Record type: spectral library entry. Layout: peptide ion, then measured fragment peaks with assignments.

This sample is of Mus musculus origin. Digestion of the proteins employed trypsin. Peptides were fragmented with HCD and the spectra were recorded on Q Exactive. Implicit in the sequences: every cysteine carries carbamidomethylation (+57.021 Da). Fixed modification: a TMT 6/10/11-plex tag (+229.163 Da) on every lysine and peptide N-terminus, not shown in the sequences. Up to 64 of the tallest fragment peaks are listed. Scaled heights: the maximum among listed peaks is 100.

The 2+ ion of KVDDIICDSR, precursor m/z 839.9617
112.087 : 4 (imm. R-NH3)
115.087 : 2
136.076 : 2
138.055 : 6
155.126 : 2
156.123 : 4
158.092 : 5 (y1-NH3+)
158.129 : 3
173.149 : 4
175.119 : 18 (y1+)
175.156 : 3
188.160 : 2
204.087 : 2
230.170 : 35 (cleaved tag)
241.109 : 3
244.139 : 3 (y2-H2O+)
245.124 : 6 (y2-NH3+)
248.181 : 4
262.151 : 100 (y2+)
276.064 : 2 (int. CD)
301.207 : 2
304.141 : 3
337.617 : 2
376.275 : 4
377.177 : 3 (y3+)
401.265 : 6
458.778 : 22
500.218 : 4
515.320 : 10 (b5++)
520.182 : 3 (y4-NH3+)
537.209 : 3 (y4+)
559.432 : 4 (a1+)
571.861 : 6 (b6++)
587.427 : 12 (b1+)
598.374 : 3
650.292 : 3 (y5+)
661.691 : 2
686.496 : 3 (b2+)
709.389 : 6 (b8++)
752.910 : 2 (b9++)
763.375 : 23 (y6+)
794.459 : 3
801.522 : 14 (b3+)
809.945 : 3
830.957 : 4 (parent-H2O++)
831.449 : 6 (parent-NH3++)
878.402 : 16 (y7+)
916.549 : 31 (b4+)
993.426 : 3 (y8+)
1029.634 : 6 (b5+)
1031.773 : 2
1034.218 : 2
1092.496 : 5 (y9+)
1142.717 : 5 (b6+)
1260.647 : 3
1262.656 : 2
1417.773 : 24 (b8+)
1449.755 : 4
1503.772 : 3
1504.772 : 4
1506.779 : 5
1520.790 : 8
1521.795 : 15
1523.803 : 15
Est. probability: 0.99

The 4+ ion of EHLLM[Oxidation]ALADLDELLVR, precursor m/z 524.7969
102.055 : 17 (imm. E)
108.045 : 27
110.071 : 46 (imm. H)
114.773 : 10
114.803 : 10
114.832 : 12
114.862 : 10
120.081 : 100
136.283 : 10
136.321 : 10
136.638 : 9
136.671 : 10
136.676 : 11
136.715 : 9
165.394 : 11
175.119 : 30 (y1+)
177.102 : 16
201.123 : 11
204.102 : 9
204.143 : 9
204.155 : 10
204.226 : 9
227.103 : 9
230.170 : 39 (cleaved tag)
235.565 : 14
248.181 : 27
257.703 : 9
257.741 : 9
258.428 : 10
274.187 : 16 (y2+)
305.181 : 13 (b3++)
337.329 : 9
337.563 : 11
361.723 : 11 (b4++)
376.275 : 32
387.271 : 30 (y3+)
388.238 : 16
435.240 : 65 (b5++)
458.136 : 12
459.236 : 10
459.308 : 17
459.477 : 9
459.547 : 12
470.758 : 30 (b6++)
487.308 : 44
496.271 : 16 (b2+)
500.355 : 12 (y4+)
565.649 : 9
629.397 : 10 (y5+)
661.445 : 12
661.569 : 12
713.400 : 12
770.423 : 29
1030.561 : 11
1030.788 : 12
1031.564 : 12
1033.133 : 13
1033.939 : 16
1831.352 : 13
1833.014 : 11
1833.214 : 12
1836.792 : 10
1836.991 : 10
1842.946 : 12
Est. probability: 0.99

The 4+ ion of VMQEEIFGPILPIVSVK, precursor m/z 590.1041
101.071 : 4 (imm. Q)
102.055 : 34 (imm. E)
103.054 : 4
110.071 : 3
120.081 : 79 (imm. F)
155.081 : 29 (int. GP)
159.112 : 16 (int. VS-CO)
183.149 : 100 (int. PI-CO)
187.107 : 6 (int. VS)
211.144 : 58 (int. PI)
230.170 : 32 (cleaved tag)
233.164 : 3
240.170 : 18
241.081 : 14 (int. EE-H2O)
248.180 : 5
259.092 : 8 (int. EE)
268.165 : 23 (int. GPI)
273.159 : 4
294.672 : 4
301.243 : 7 (a1+)
302.149 : 7 (int. FGP)
310.212 : 8 (int. PIV)
324.227 : 10 (int. PIL)
329.238 : 24 (b1+)
352.113 : 5
353.254 : 7
359.193 : 5
370.212 : 3
375.271 : 3
376.275 : 88 (y1+)
379.233 : 5
381.249 : 6 (int. GPIL)
387.238 : 12
397.244 : 3 (int. PIVS)
415.233 : 7 (int. IFGP)
423.714 : 4
436.294 : 4 (y6++)
455.300 : 4
460.278 : 34 (b2+)
475.343 : 32 (y2+)
477.304 : 8
480.256 : 4
483.296 : 5
500.322 : 7
523.343 : 4
528.317 : 7
544.365 : 4 (y3-H2O+)
560.342 : 5 (a3+)
562.375 : 81 (y3+)
588.336 : 33 (b3+)
625.369 : 3
661.443 : 40 (y4+)
689.383 : 9 (a4+)
717.379 : 46 (b4+)
774.527 : 7 (y5+)
818.426 : 17 (a5+)
846.421 : 87 (b5+)
871.579 : 46 (y6+)
931.510 : 5 (a6+)
941.495 : 3 (b6-H2O+)
959.505 : 26 (b6+)
984.663 : 4 (y7+)
1106.572 : 8 (b7+)
1163.594 : 16 (b8+)
Est. probability: 0.99